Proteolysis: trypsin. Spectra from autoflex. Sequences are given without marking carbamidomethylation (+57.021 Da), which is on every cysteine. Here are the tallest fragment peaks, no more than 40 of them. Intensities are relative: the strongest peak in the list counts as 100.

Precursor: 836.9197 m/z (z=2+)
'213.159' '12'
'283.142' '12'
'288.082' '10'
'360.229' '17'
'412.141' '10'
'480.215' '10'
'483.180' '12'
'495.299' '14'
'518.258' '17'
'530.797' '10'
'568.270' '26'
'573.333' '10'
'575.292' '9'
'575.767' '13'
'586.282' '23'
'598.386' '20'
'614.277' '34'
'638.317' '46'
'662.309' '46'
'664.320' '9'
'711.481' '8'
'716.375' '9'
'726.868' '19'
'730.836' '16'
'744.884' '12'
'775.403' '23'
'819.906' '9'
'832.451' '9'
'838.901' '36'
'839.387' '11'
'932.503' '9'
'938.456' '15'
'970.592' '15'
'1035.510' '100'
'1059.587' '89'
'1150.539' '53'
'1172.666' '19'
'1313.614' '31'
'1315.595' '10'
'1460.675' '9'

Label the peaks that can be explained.
y6 = 662.309, y7 +L = 775.403, y8 +Y = 938.456, y9 +P = 1035.510, y9++ = 518.258, y10 +D = 1150.539, y10++ = 575.767, y11 +Y = 1313.614, y12 +F = 1460.675, y12++ = 730.836, b2 +VL = 213.159, b3 +F = 360.229, b5 +YD = 638.317

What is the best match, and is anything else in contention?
{"VLFYDPYLSDGVER": 0.99}

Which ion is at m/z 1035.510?
At m/z 1035.510 the ion is y9, which denotes the last 9 residues (PYLSDGVER), charge 1+.

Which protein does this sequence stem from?
C-terminal-binding protein 1 (CTBP1, Q13363), residues 200 to 213.

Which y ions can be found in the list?
y6, y7, y8, y9, y10, y11 and y12.